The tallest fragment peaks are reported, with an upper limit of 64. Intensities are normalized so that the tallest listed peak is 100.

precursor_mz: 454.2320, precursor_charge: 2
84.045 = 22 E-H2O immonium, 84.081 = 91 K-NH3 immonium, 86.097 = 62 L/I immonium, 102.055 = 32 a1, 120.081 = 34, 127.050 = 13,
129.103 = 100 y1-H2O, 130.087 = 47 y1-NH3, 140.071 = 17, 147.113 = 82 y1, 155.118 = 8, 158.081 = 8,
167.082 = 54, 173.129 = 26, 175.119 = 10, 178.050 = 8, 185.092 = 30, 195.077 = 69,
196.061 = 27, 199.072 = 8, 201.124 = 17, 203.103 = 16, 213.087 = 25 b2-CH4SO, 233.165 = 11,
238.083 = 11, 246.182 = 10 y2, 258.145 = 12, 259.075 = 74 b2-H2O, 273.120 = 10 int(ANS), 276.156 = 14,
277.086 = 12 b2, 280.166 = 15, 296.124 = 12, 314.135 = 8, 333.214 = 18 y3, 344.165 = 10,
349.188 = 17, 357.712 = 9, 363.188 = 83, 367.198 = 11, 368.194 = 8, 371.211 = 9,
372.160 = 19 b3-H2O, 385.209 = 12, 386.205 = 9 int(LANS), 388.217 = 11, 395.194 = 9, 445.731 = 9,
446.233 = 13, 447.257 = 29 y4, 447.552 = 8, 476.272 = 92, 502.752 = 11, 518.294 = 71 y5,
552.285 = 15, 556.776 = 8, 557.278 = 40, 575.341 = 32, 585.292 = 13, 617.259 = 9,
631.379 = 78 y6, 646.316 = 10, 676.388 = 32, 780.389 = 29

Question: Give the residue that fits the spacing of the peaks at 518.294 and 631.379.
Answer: Gap 113.085: leucine or isoleucine (L/I), residue mass 113.084.

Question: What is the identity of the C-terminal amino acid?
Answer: K, that is, lysine.

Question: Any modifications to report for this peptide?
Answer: Yes, namely oxidation on M2.

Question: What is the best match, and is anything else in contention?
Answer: EM[+15.9949]LANSVK (almost certain, 99%)

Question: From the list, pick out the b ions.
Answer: b2.

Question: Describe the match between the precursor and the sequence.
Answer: theoretical_mz=454.2313; error=+1.5 ppm.

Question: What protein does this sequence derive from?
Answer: Outer surface protein C (ospC, Q44977), residues 190 to 197.